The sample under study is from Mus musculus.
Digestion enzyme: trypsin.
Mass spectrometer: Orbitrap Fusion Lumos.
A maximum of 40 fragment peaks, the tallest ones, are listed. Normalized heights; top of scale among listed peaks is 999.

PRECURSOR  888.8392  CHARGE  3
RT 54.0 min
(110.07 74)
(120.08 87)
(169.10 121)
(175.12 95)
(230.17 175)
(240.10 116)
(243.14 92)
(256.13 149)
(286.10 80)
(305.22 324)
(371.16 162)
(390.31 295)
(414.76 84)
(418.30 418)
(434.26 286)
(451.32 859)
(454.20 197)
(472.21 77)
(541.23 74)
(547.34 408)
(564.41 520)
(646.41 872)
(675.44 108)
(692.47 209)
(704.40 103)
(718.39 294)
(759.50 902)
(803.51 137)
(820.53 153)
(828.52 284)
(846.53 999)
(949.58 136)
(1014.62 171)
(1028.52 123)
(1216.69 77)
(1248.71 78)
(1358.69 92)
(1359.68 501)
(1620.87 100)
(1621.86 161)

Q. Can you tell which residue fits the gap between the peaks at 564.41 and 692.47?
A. The interval measures 128.06 and matches glutamine (Q), residue mass 128.06.

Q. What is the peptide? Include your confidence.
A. [+304.2071]-EIVISPASDTVGELEQQLK[+304.2071] (prob. 99%)

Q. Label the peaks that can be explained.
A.
846.53 b5
759.50 b4
646.41 b3
451.32 y1
564.41 y2
547.34 b2
305.22 tag ion
434.26 b1
828.52 b5-H2O
692.47 y3
1014.62 b7
371.16 PASD internal
820.53 y4
256.13 SPA internal
803.51 y4-NH3
169.10 PA internal
675.44 y3-NH3
243.14 EL internal
1248.71 y8
472.21 PASDT internal
1216.69 b9